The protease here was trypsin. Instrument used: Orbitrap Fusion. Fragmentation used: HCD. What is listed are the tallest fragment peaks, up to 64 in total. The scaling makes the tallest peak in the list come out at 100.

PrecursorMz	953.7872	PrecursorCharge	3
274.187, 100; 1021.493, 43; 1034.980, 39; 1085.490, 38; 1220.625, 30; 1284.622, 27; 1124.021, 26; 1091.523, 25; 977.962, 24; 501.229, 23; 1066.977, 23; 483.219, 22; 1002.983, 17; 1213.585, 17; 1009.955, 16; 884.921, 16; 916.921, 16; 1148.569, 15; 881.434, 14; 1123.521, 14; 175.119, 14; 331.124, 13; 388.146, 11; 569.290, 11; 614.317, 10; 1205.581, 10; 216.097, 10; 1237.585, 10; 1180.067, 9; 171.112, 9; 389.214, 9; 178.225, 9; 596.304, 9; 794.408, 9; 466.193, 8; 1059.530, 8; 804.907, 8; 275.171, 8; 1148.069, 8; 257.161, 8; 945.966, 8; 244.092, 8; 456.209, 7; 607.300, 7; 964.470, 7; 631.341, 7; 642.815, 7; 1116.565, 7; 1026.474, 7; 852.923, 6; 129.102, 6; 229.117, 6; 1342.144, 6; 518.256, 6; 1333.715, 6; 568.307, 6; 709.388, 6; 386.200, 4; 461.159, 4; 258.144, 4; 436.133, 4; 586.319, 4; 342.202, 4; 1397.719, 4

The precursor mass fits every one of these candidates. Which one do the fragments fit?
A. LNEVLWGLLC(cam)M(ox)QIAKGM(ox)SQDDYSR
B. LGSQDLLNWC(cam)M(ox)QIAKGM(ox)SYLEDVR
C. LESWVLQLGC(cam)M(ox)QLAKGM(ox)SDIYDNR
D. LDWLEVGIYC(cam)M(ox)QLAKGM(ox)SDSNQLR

Option B.

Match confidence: 99%
Peak identities: b2 = 171.112, y1 = 175.119, int SQ = 216.097, int DL = 229.117, int QD = 244.092, y2-NH3 = 257.161, b3 = 258.144, y2 = 274.187, int SQD = 331.124, int DLL = 342.202, b4 = 386.200, int GSQD = 388.146, y3 = 389.214, int C(cam)M(ox)Q = 436.133, int NWC(cam) = 461.159, b5-H2O = 483.219, b5 = 501.229, y4 = 518.256, a6 = 586.319, b6-H2O = 596.304, y10 2+ = 607.300, b6 = 614.317, y5 = 631.341, y11 2+ = 642.815, b7-H2O = 709.388, y6 = 794.408, y7 = 881.434, y15-CH4SO 2+ = 884.921, y15 2+ = 916.921, y8-CH4SO = 964.470, y16-CH4SO 2+ = 977.962, y16 2+ = 1009.955, y9-CH4SO = 1021.493, y17-CH4SO 2+ = 1034.980, y17 2+ = 1066.977, y9 = 1085.490, y18-CH4SO 2+ = 1091.523, y18 2+ = 1123.521, y18 2+ isotope = 1124.021, y19-CH4SO 2+ = 1148.069, y19-CH4SO 2+ isotope = 1148.569, y19 2+ = 1180.067, y20-CH4SO 2+ = 1205.581, y10 = 1213.585, y11-CH4SO = 1220.625, y20 2+ = 1237.585, y11 = 1284.622, y12-CH4SO = 1333.715, y12 = 1397.719